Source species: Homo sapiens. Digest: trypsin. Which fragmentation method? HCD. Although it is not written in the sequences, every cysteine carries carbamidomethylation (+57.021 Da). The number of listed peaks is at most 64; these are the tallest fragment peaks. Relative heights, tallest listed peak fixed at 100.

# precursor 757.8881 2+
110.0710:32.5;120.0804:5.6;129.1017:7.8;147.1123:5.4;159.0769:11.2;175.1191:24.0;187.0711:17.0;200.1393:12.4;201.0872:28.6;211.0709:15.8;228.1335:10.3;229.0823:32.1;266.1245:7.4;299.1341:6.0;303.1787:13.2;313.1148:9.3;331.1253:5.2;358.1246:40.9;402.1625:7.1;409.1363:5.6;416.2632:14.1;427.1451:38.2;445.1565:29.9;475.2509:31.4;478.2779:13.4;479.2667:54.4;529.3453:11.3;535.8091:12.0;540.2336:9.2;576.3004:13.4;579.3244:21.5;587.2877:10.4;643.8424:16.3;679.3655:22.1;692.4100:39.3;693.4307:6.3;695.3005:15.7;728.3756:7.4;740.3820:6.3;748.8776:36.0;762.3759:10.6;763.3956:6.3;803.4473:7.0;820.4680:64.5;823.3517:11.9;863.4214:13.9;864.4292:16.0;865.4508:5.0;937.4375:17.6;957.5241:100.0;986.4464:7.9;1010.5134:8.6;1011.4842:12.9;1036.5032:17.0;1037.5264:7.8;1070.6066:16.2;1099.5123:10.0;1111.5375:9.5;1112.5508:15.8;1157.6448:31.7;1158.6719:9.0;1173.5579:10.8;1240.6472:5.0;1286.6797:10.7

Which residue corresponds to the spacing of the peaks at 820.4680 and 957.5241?
Observed difference: 137.0561. Matching residue: histidine (H). Residue mass: 137.0589.

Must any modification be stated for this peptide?
Yes, it bears acetylation on the N-terminus.

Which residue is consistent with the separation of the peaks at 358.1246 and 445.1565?
Taking the difference yields 87.0319, in agreement with serine (S), residue mass 87.0320.

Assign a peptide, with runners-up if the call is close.
(ac)-DAESIHQYLLQR
ID confidence: 90%
Close rivals: none

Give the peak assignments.
110.0710 imm H | 175.1191 y1 | 201.0872 a2 | 211.0709 b2-18 | 229.0823 b2 | 266.1245 internal-HQ | 303.1787 y2 | 358.1246 b3 | 416.2632 y3 | 427.1451 b4-18 | 445.1565 b4 | 479.2667 y7^2 | 529.3453 y4 | 535.8091 y8^2 | 540.2336 b5-18 | 579.3244 y9^2 | 643.8424 y10^2 | 679.3655 y11^2 | 692.4100 y5 | 695.3005 b6 | 748.8776 precursor-18^2 | 803.4473 y6-17 | 820.4680 y6 | 823.3517 b7 | 957.5241 y7 | 1070.6066 y8 | 1099.5123 b9 | 1157.6448 y9 | 1286.6797 y10

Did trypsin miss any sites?
It has none.

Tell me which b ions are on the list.
b2, b3, b4, b6, b7 and b9.